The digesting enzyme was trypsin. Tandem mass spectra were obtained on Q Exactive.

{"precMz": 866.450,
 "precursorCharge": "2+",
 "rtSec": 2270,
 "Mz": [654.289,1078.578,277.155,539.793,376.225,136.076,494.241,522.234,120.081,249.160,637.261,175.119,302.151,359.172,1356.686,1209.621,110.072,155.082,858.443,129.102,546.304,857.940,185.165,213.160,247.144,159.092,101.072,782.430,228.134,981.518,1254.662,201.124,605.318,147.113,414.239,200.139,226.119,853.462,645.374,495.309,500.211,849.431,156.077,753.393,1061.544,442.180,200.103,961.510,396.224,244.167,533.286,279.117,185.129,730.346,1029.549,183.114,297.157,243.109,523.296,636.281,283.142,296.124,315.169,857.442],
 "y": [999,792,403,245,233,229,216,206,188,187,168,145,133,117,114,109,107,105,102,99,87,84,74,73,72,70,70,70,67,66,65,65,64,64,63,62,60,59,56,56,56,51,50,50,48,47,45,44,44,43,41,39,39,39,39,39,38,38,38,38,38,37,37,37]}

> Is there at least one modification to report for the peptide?
Modifications to report: none.

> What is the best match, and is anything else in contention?
YLVFMPGAAHVGVSQR - strong

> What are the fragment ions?
imm. Q 101.072
imm. H 110.072
imm. F 120.081
imm. Y 136.076
int. PG 155.082
y1 175.119
int. LV-CO 185.165
int. GAA 200.103
int. LV 213.160
int. PGA 226.119
int. VF 247.144
a2 249.160
b2 277.155
int. FM 279.117
int. PGAA 297.157
int. VSQ 315.169
b3 376.225
b4 523.296
int. PGAAHV 533.286
y11++ 539.793
y5 546.304
y12++ 605.318
y6 645.374
y7 782.430
y8 853.462
precursor-H2O++ 857.442
precursor-NH3++ 857.940
precursor-NH3++ 13C 858.443
y10 981.518
y11-NH3 1061.544
y11 1078.578
y12 1209.621
y13 1356.686

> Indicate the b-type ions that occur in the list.
b2, b3 and b4.

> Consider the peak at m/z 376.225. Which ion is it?
m/z 376.225 is due to b3, that is, the first 3 residues (YLV), charge 1+.

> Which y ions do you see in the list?
y1, y5, y6, y7, y8, y10, y11, y12 and y13.